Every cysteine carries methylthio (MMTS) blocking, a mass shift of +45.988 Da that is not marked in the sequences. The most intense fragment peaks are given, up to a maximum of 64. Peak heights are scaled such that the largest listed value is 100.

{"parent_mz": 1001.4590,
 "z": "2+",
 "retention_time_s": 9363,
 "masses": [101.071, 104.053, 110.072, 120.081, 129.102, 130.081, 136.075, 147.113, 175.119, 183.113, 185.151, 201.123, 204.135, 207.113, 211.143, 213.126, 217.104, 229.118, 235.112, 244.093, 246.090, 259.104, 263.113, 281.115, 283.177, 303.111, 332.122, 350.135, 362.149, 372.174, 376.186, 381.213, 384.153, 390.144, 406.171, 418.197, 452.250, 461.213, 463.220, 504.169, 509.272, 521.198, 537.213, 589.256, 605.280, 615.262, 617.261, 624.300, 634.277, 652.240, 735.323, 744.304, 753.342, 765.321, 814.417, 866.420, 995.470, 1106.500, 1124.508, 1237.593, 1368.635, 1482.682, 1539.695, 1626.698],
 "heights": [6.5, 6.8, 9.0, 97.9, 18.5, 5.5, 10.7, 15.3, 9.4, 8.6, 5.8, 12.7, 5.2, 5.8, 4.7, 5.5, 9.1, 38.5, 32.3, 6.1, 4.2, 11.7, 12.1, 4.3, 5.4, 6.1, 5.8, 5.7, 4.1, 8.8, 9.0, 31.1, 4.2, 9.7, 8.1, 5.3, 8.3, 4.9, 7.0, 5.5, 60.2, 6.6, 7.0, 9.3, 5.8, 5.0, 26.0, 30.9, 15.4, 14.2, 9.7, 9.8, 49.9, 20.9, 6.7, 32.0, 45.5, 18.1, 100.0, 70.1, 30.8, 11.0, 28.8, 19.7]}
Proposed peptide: IDFSGNMIEEIEDGAFSK, 0.99
Calculated monoisotopic mass: 2000.9037 Da | Error: -0.1 ppm | Intensity explained: 78% | Bond coverage: 15 of 17 | Taxon: Gallus gallus | Residues whose order the peaks leave open: I1-D2, F16-S17
Peak identities: 1124.51 (y10); 120.08 (immonium F); 1237.59 (y11); 509.27 (y5); 753.34 (y7); 995.47 (y9); 229.12 (b2); 866.42 (y8); 381.21 (y3); 624.30 (y6); 1368.64 (y12); 1539.70 (y14); 617.26 (b6-NH3); 765.32 (b7); 129.10 (y1-H2O); 1106.50 (y10-H2O); 634.28 (b6); 147.11 (y1); 201.12 (a2); 259.10 (SGN internal); 1482.68 (y13); 390.14 (SGNM internal); 735.32 (y7-H2O); 376.19 (b3); 372.17 (IEE internal); 452.25 (y4); 406.17 (FSGN internal); 463.22 (b4); 104.05 (immonium M); 244.09 (DGA internal); 303.11 (GNM internal); 332.12 (DFS-H2O internal); 350.14 (DFS internal); 246.09 (NM internal)

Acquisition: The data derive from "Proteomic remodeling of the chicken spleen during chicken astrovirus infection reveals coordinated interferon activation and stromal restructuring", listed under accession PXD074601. In terms of species, the sample is from Gallus gallus. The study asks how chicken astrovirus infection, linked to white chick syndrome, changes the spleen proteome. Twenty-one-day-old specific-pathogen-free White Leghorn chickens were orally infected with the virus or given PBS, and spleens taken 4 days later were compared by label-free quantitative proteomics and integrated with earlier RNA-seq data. Conditions of this sample: strain: specific-pathogen-free White Leghorn; material: spleen; time: 4 days post-infection. Enzyme used for proteolysis: trypsin. What were the spectra measured on? Q Exactive.